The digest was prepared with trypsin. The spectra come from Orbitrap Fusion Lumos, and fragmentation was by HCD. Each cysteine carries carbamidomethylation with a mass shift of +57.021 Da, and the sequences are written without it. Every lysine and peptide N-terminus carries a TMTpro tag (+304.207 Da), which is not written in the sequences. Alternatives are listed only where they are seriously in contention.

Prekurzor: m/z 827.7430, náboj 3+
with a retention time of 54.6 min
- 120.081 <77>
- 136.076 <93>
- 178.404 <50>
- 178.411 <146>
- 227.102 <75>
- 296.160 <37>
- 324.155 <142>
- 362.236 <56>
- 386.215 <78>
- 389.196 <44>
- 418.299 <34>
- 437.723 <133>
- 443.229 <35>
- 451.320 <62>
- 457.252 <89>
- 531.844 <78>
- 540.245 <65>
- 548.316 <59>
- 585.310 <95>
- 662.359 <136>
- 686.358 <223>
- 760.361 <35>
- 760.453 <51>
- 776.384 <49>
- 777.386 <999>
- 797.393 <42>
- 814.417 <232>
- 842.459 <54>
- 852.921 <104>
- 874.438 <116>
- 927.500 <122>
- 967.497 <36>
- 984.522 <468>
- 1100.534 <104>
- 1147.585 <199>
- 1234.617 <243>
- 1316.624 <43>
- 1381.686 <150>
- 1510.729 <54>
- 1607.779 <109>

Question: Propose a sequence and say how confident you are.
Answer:
1. GWNDPPQ(+0.98)FSYGLQTQAGGPR | very high

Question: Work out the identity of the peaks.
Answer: 386.215 is y4, 457.252 is y5, 585.310 is y6, 686.358 is y7, 814.417 is y8, 927.500 is y9, 984.522 is y10, 1147.585 is y11, 1234.617 is y12, 1381.686 is y13, 1510.729 is y14, 1607.779 is y15, 852.921 is y16++, 362.236 is b1, 548.316 is b2, 662.359 is b3, 777.386 is b4, 874.438 is b5, 1100.534 is b7, 797.393 is y8-NH3, 967.497 is y10-NH3, 760.361 is b4-NH3, 1316.624 is b9-H2O, 227.102 is int(PQ(+0.98)), 324.155 is int(PPQ(+0.98)), 120.081 is immonium F, 136.076 is immonium Y

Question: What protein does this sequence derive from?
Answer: Steroid receptor RNA activator 1 (SRA1, Q9HD15), residues 14 to 33.

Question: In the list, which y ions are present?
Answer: y4, y5, y6, y7, y8, y9, y10, y11, y12, y13, y14, y15 and y16.

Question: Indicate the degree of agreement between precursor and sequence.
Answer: The deviation from the calculated m/z of 827.7421 is +1.1 ppm.

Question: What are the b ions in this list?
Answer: b1, b2, b3, b4, b5 and b7.